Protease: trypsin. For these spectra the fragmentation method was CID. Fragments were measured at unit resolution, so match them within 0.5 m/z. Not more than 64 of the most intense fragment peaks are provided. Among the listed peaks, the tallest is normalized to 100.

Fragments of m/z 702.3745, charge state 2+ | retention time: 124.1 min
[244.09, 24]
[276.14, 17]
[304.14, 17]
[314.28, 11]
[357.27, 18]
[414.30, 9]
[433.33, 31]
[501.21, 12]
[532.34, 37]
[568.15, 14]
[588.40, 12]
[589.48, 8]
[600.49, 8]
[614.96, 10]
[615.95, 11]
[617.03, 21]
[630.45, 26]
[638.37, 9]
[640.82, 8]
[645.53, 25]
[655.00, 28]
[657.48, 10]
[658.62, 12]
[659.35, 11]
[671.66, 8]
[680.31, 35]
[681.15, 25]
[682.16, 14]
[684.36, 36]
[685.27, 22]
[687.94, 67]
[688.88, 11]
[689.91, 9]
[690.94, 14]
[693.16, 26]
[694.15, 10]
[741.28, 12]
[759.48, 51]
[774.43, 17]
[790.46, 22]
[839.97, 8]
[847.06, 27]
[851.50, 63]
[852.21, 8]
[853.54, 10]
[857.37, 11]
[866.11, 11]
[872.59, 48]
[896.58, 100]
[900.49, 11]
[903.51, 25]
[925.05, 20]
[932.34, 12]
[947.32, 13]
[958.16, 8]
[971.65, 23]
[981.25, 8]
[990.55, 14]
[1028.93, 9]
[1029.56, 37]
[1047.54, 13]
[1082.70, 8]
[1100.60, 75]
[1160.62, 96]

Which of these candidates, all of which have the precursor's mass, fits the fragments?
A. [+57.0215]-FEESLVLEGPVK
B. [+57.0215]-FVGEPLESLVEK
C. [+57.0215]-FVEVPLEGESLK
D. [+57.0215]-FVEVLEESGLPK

D, namely [+57.0215]-FVEVLEESGLPK.

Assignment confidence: 0.90
Marked peaks: b2 304.14 | y3 357.27 | y4 414.30 | b3 433.33 | b4 532.34 | y11++ 600.49 | y6 630.45 | b5 645.53 | y7 759.48 | b6 774.43 | y8 872.59 | b7 903.51 | y9 971.65 | b8 990.55 | b9-H2O 1029.56 | b9 1047.54 | y10-H2O 1082.70 | y10 1100.60 | b10 1160.62